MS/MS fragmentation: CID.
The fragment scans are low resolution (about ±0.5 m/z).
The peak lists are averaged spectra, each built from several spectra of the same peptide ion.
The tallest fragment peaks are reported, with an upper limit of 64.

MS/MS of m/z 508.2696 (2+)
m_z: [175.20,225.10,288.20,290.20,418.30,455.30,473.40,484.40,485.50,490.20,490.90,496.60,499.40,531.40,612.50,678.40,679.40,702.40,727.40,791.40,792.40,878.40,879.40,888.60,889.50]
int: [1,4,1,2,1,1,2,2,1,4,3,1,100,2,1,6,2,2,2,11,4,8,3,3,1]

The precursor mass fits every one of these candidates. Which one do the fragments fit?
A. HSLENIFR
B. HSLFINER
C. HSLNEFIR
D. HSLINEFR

Option: B; peptide: HSLFINER.

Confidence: 0.99
Annotated peaks:
ion	m/z
prec-H2O(2+)	499.40
y6	791.40
y7	878.40
y5	678.40
b2	225.10
y6 iso1	792.40
y7 iso1	879.40
y4	531.40
y5 iso1	679.40
y3	418.30
y1	175.20